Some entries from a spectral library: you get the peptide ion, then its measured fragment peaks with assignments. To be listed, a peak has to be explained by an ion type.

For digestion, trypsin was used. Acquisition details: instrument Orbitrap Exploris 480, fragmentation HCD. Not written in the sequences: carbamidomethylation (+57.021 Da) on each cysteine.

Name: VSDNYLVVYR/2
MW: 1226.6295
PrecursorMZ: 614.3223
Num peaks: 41
136.0758 20 Imm-Y
158.0937 4 y1-NH3
159.1133 35 a2
169.0970 11 b2-H2O
175.0719 4 internal-SD-CO
175.1197 34 y1
185.0561 4 internal-SD-H2O
187.1080 26 b2
202.0821 4 internal-DN-CO
203.0665 7 internal-SD
213.1602 4 internal-LV
230.0775 14 internal-DN
250.1198 8 internal-NY-CO
277.1551 5 internal-YL
278.1145 7 internal-NY
284.1267 9 b3-H2O
299.0998 2 internal-SDN-H2O
302.1349 5 b3
317.1094 13 internal-SDN
321.1560 11 y2-NH3
338.1827 25 y2
391.1988 5 internal-NYL
393.1415 8 internal-DNY
399.1530 6 b4-NH3
416.1787 6 b4
420.2278 4 y3-NH3
437.2505 49 y3
480.1747 13 internal-SDNY
536.3192 80 y4
562.2150 6 b5-NH3
579.2446 9 b5
649.4022 100 y5
692.3289 3 b6
812.4651 47 y6
909.4847 7 y7-NH3
926.5114 47 y7
1024.5061 7 y8-NH3
1041.5353 66 y8
1110.5563 8 y9-H2O
1111.5417 16 y9-NH3
1128.5684 85 y9
Match probability: 99%